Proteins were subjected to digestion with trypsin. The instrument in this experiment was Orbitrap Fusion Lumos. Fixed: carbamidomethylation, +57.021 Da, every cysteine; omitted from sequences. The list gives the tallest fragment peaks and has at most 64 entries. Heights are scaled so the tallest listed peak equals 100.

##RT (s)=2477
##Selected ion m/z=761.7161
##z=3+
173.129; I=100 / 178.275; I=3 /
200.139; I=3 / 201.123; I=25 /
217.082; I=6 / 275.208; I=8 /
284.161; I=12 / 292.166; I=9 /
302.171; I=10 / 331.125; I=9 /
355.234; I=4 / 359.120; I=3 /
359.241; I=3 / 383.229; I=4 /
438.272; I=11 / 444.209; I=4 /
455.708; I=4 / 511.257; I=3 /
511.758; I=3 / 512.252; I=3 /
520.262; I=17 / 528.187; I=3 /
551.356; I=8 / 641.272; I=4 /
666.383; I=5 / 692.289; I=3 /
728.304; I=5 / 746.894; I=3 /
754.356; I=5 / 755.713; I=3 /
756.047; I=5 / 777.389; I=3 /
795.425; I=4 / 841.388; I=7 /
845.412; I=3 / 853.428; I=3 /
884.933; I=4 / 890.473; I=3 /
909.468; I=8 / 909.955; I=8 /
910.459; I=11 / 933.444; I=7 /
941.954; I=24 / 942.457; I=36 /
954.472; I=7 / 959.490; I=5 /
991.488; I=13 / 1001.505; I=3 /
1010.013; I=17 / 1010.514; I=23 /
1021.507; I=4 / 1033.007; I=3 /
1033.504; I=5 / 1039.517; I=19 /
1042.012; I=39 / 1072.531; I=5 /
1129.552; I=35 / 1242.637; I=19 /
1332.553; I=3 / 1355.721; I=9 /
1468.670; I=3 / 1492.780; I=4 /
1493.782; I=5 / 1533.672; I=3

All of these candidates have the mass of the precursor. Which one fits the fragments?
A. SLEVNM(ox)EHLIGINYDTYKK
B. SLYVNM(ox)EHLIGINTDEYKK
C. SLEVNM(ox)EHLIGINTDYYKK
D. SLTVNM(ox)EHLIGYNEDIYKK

D, namely SLTVNM(ox)EHLIGYNEDIYKK. Count the b and y ions that match: 4 for A, 6 for B, 4 for C and 18 for D.

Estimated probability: 0.99
Peak assignments:
275.208: y2 +KK
438.272: y3 +Y
551.356: y4 +I
666.383: y5 +D
795.425: y6 +E
909.468: y7 +N
1072.531: y8 +Y
1129.552: y9 +G
1242.637: y10 +I
1355.721: y11 +L
1492.780: y12 +H
746.894: y12^2
884.933: y14^2 +M(ox)E
941.954: y15^2 +N
991.488: y16^2 +V
1042.012: y17^2 +T
201.123: b2 +SL
302.171: b3 +T
909.955: y15-64^2
933.444: y15-17^2
959.490: y16-64^2
1010.013: y17-64^2
1033.007: y17-18^2
1033.504: y17-17^2
284.161: b3-18
383.229: b4-18
455.708: b8-18^2
512.252: b9-18^2
173.129: a2
755.713: parent-18^3
756.047: parent-17^3
292.166: int. YK
359.120: int. NED
528.187: int. NM(ox)EH
910.459: y15-64^2+i
942.457: y15^2+i
1010.514: y17-64^2+i
1493.782: y12+i